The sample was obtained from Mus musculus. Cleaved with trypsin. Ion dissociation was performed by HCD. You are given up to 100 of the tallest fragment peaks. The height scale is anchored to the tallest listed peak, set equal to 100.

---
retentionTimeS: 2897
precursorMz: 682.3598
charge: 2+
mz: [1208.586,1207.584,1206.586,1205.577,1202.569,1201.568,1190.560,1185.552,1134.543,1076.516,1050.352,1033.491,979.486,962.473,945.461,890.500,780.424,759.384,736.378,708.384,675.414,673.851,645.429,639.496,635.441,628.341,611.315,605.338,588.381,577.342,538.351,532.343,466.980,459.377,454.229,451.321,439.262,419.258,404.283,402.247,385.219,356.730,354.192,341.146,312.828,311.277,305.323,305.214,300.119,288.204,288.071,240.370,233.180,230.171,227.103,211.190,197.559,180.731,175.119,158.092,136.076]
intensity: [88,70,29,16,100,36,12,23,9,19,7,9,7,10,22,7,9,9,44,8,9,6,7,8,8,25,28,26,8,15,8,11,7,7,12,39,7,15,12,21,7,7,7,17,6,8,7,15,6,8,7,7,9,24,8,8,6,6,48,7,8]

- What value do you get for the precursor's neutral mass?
  In daltons, 1362.705, from (m/z − 1.00728) × 2.

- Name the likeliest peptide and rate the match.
  1) (tmtpro)-NWMPENIR - 99%

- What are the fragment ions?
  y1-NH3 (158.092); y1 (175.119); y2 (288.204); intact tag (305.214); int. PEN (341.146); y3-NH3 (385.219); y3 (402.247); b1 (419.258); int. PENI (454.229); a2 (577.342); b2 (605.338); y5-NH3 (611.315); y5 (628.341); parent-NH3^2 (673.851); a3 (708.384); b3 (736.378); y6 (759.384); y7 (945.461); b5 (962.473); b6 (1076.516)

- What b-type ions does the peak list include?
  b1, b2, b3, b5 and b6.